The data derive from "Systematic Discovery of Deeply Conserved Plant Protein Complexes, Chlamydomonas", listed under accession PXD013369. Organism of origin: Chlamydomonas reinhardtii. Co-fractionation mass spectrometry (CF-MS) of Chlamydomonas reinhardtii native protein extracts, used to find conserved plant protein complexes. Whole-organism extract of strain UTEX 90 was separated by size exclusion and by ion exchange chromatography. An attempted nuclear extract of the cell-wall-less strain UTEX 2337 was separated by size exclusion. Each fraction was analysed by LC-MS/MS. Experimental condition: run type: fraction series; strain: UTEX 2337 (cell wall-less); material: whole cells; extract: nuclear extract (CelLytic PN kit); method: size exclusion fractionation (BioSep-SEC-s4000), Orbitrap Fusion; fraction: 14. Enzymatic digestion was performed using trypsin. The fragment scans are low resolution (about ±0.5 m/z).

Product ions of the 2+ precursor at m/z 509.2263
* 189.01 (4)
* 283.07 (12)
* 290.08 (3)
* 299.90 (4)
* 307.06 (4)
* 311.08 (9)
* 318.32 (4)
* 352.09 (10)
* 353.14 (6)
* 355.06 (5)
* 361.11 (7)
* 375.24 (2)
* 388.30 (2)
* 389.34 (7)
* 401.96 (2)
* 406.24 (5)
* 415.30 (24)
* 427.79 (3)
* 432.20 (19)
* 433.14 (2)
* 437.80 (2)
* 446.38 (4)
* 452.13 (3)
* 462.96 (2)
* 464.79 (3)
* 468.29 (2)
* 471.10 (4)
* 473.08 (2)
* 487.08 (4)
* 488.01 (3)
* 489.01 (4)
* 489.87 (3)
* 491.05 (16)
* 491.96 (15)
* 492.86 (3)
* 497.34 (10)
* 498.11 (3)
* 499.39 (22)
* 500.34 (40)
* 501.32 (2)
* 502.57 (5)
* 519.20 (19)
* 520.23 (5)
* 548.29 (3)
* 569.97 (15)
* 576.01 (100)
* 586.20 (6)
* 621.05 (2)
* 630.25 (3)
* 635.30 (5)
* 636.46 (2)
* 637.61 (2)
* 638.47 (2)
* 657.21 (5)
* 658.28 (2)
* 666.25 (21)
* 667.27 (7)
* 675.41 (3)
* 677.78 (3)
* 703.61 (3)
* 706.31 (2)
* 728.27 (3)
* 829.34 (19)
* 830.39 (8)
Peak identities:
| m/z | ion |
|---|---|
| 290.08 | y2 |
| 361.11 | y3 |
| 432.20 | y4 |
| 519.20 | y5 |
| 666.25 | y6 |
| 829.34 | y7 |
| 415.30 | y7²⁺ |
| 189.01 | b2 |
| 352.09 | b3 |
| 586.20 | b5 |
| 657.21 | b6 |
| 728.27 | b7 |
| 500.34 | prec-H2O²⁺ |
| 433.14 | y4 iso1 |
| 520.23 | y5 iso1 |
| 658.28 | b6 iso1 |
| 667.27 | y6 iso1 |
| 830.39 | y7 iso1 |
Possible peptides:
- GMYFSAADR, 0.99
Mods: none; Elemental formula: C44H64N12O14S; Mass error: -0.5 ppm; Bond coverage: 6 of 8; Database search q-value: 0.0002; Protein: Malic enzyme (CHLRE_06g268750v5, A0A2K3DN65); Protein positions: 185-193; Organism: Chlamydomonas reinhardtii; Stretches of unproven order: G1-M2, D8-R9